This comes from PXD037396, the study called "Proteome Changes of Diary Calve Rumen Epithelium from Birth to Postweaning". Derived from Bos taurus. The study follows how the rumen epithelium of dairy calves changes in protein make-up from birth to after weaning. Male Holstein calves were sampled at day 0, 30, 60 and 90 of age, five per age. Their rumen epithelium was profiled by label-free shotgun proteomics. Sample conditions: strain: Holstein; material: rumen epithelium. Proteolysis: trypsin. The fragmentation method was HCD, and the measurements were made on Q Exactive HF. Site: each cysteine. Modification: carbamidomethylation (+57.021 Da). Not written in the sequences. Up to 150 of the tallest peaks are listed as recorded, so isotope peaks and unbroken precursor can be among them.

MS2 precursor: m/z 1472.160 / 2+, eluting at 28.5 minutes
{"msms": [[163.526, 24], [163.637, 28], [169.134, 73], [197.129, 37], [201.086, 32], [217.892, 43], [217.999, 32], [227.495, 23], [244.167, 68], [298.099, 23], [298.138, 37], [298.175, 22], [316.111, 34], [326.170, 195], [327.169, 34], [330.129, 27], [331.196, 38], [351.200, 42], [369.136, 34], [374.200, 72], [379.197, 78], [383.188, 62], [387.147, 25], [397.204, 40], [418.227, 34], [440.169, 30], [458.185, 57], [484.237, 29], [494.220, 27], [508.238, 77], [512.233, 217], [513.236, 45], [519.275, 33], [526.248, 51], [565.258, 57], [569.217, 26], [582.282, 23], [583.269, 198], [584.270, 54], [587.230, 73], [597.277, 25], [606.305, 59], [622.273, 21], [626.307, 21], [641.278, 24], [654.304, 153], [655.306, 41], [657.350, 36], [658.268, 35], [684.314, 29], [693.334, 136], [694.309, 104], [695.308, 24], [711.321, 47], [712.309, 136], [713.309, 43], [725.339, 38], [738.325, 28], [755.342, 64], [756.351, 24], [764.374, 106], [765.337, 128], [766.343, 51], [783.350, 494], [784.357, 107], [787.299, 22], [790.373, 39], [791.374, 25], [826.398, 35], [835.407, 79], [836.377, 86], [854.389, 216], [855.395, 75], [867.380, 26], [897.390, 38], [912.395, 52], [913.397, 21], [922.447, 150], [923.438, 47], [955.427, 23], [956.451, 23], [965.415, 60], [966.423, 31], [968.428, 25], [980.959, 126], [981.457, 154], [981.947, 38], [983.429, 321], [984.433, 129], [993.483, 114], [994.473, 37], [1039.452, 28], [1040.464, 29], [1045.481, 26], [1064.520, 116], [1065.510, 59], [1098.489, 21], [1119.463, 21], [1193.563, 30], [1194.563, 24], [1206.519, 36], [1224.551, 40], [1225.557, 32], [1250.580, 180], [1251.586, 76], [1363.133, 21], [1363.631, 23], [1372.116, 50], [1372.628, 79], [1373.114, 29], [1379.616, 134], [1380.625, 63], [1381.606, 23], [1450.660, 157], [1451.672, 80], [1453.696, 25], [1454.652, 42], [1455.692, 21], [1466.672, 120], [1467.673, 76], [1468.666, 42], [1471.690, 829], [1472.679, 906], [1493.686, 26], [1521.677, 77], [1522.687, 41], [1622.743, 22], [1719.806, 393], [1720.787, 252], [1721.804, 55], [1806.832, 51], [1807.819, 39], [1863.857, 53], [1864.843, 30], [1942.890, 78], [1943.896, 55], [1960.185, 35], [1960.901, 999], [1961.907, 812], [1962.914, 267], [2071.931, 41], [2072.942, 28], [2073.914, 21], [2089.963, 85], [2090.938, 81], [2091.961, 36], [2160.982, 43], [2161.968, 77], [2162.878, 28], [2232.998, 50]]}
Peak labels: 244.167 -> y(2), 331.196 -> y(3), 418.227 -> y(4), 519.275 -> y(5), 606.305 -> y(6), 693.334 -> y(7), 764.374 -> y(8), 835.407 -> y(9), 922.447 -> y(10), 993.483 -> y(11), 1064.520 -> y(12), 1193.563 -> y(13), 1250.580 -> y(14), 1379.616 -> y(15), 1450.660 -> y(16), 1521.677 -> y(17), 1622.743 -> y(18), 1719.806 -> y(19), 1806.832 -> y(20), 1863.857 -> y(21), 1960.901 -> y(22), 980.959 -> y(22)²⁺, 2089.963 -> y(23), 1045.481 -> y(23)²⁺, 2160.982 -> y(24), 1372.116 -> y(30)²⁺, 201.086 -> b(2), 298.138 -> b(3), 397.204 -> b(4), 526.248 -> b(5), 583.269 -> b(6), 712.309 -> b(7), 783.350 -> b(8), 854.389 -> b(9), 983.429 -> b(10), 1224.551 -> b(13), 1493.686 -> b(16), 923.438 -> y(21)-H2O²⁺, 1942.890 -> y(22)-H2O, 2071.931 -> y(23)-H2O, 1363.133 -> y(30)-H2O²⁺, 379.197 -> b(4)-H2O, 508.238 -> b(5)-H2O, 565.258 -> b(6)-H2O, 694.309 -> b(7)-H2O, 765.337 -> b(8)-H2O, 836.377 -> b(9)-H2O, 965.415 -> b(10)-H2O, 1206.519 -> b(13)-H2O, 2090.938 -> b(23)-H2O, 2161.968 -> b(24)-H2O, 2232.998 -> b(25)-H2O, 684.314 -> a(7), 955.427 -> a(10), 169.134 -> int. PV-CO, 197.129 -> int. PV, 316.111 -> int. EGE, 326.170 -> int. PVE, 387.147 -> int. EGEA, 512.233 -> int. PVEGE, 513.236 -> int. PVEGE isotope, 584.270 -> b(6) isotope, 695.308 -> b(7)-H2O isotope, 713.309 -> b(7) isotope, 766.343 -> b(8)-H2O isotope, 784.357 -> b(8) isotope, 855.395 -> b(9) isotope, 966.423 -> b(10)-H2O isotope, 981.457 -> y(22)²⁺ isotope, 984.433 -> b(10) isotope, 1194.563 -> y(13) isotope, 1225.557 -> b(13) isotope, 1251.586 -> y(14) isotope, 1363.631 -> y(30)-H2O²⁺ isotope, 1372.628 -> y(30)²⁺ isotope, 1380.625 -> y(15) isotope, 1451.672 -> y(16) isotope, 1522.687 -> y(17) isotope, 1943.896 -> y(22)-H2O isotope, 1961.907 -> y(22) isotope, 1962.914 -> y(22) 2nd isotope, 2072.942 -> y(23)-H2O isotope
What it could be:
* EAPVEGEAAEPGSPTAAEGEAASAASSTSSPK (prob. 99%)
Modifications: none | Formula: C120H191N33O53 | Matched intensity: 67% | Bonds covered: 29 of 31 | Protein: Myristoylated alanine-rich C-kinase substrate (MARCKS, P12624) | Precursor neutral mass: 2942.305 Da | Order not shown by the fragments: E1-A2, P31-K32